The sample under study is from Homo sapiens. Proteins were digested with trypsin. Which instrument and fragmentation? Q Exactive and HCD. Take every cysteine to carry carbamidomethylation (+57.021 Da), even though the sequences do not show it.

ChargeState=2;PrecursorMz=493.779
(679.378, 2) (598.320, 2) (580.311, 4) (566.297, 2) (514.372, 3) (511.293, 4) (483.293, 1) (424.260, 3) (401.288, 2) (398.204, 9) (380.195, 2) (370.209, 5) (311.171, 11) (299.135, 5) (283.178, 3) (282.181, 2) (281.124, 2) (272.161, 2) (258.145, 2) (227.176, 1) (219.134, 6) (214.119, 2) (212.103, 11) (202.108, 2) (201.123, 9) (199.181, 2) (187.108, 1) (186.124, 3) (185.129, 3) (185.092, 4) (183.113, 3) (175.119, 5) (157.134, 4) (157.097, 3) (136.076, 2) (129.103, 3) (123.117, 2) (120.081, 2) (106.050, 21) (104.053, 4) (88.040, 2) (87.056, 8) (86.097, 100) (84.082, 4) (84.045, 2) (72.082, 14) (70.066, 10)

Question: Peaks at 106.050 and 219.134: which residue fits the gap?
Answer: The match is leucine or isoleucine (L/I): gap 113.084, residue mass 113.084.

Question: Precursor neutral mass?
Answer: 985.543 Da, obtained as 2 × (m/z − 1.00728).

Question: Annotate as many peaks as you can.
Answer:
  86.097 imm(L/I)
  106.050 y1
  72.082 imm(V)
  311.171 int. PNV
  212.103 int. PN
  70.066 imm(P)
  201.123 y2-H2O
  398.204 b4
  87.056 imm(N)
  219.134 y2
  370.209 a4
  299.135 b3
  511.293 b5
  185.092 b2
  157.134 int. AL-CO
  580.311 b6-H2O
  157.097 a2
  186.124 int. NV-CO
  185.129 int. AL
  679.378 b7-H2O
  380.195 b4-H2O
  598.320 b6
  272.161 y3-H2O
  214.119 int. NV
  88.040 y1-H2O
  281.124 b3-H2O
  258.145 int. SVA
  187.108 int. SV
  483.293 a5

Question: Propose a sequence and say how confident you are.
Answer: SPNVLSVALS
Certainty: 0.99